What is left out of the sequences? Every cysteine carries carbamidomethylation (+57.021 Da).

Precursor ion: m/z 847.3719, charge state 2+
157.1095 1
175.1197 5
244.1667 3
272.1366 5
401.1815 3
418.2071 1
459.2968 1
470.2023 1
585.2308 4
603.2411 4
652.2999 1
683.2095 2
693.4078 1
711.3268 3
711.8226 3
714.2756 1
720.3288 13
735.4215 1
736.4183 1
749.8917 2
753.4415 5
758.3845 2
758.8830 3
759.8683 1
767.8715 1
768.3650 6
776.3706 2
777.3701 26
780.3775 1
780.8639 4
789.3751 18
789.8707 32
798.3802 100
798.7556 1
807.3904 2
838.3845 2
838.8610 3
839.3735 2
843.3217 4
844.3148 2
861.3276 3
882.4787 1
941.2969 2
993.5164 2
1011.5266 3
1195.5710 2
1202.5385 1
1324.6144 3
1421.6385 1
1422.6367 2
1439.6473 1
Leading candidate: RDES(ph)DEEPPRVER
Chance of being right: 0.99
Theoretical neutral mass: 1692.7105 Da
Intensity explained: 58%
Bond coverage: 6 of 12
Measured neutral mass: 1692.729 Da
Order not shown by the fragments: R1-D2, S4-D5, P8-E12
Peaks accounted for: precursor-H3PO4++ (798.3802), y12-H3PO4++ (720.3288), y6+ (753.4415), y1+ (175.1197), b2+ (272.1366), b7-H3PO4+ (843.3217), b5-H3PO4+ (585.2308), precursor-NH3++ (838.8610), y8+ (1011.5266), b12-H3PO4++ isotope (711.8226), y11-H3PO4+ (1324.6144), b12-H3PO4++ (711.3268), b3+ (401.1815), y8-H2O+ (993.5164), b12-H3PO4+ isotope (1422.6367), b7+ (941.2969), b5+ (683.2095), y10-H3PO4+ (1195.5710), b4-H3PO4+ (470.2023), y6-NH3+ (736.4183), b12-H3PO4+ (1421.6385), y6-H2O+ (735.4215), b6-H3PO4+ (714.2756), y7+ (882.4787), y1-H2O+ (157.1095), y12-H3PO4+ (1439.6473)

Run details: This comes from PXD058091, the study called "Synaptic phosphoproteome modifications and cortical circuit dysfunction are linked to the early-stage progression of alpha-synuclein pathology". The sample under study is from Mus musculus. Sample conditions: strain: C57; material: sensorimotor cortex homogenate; treatment: alpha-synuclein preformed fibrils; time: 3 months post-injection; extract: phosphopeptide enrichment (PolyMAC). Proteins were digested with trypsin. MS2 spectra: HCD, acquired on Orbitrap Fusion Lumos.